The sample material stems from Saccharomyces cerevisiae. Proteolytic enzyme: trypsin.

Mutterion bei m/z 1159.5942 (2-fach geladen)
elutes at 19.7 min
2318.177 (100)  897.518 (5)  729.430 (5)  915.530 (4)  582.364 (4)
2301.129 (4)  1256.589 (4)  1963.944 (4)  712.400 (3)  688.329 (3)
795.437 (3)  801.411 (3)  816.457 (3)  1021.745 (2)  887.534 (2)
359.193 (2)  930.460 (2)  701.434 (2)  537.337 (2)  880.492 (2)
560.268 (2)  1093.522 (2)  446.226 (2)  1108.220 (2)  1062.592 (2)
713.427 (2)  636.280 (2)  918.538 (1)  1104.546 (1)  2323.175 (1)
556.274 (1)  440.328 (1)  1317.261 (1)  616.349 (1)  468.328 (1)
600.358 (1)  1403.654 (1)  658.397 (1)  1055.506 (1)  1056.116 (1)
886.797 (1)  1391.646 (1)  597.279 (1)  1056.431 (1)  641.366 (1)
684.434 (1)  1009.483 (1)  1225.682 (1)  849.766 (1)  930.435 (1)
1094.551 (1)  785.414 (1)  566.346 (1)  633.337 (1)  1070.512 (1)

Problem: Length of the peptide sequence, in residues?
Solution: 20 residues long.

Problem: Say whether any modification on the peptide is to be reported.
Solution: No, none.

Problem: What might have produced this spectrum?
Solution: LGLALNFSVFYYEIQNSPDK 0.99

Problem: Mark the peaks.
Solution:
359.193 → y3
446.226 → y4
560.268 → y5
688.329 → y6
801.411 → y7
930.460 → y8
1093.522 → y9
1256.589 → y10
1403.654 → y11
1963.944 → y16
582.364 → b6
729.430 → b7
816.457 → b8
915.530 → b9
1062.592 → b10
1225.682 → b11
1009.483 → y17-NH3 2+
1094.551 → y19-NH3 2+
712.400 → b7-NH3
897.518 → b9-H2O
701.434 → a7
887.534 → a9
2318.177 → parent

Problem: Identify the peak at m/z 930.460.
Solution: The m/z 930.460 peak is y8, meaning the last 8 residues (EIQNSPDK), charge 1+.

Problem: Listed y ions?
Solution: y3, y4, y5, y6, y7, y8, y9, y10, y11 and y16.

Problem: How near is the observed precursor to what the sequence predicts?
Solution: m/z (calc) = 1159.5888; error = +4.7 ppm.

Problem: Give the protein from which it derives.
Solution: Protein BMH1 (BMH1, P29311), residues 173 to 192 (shared; other genes: 1).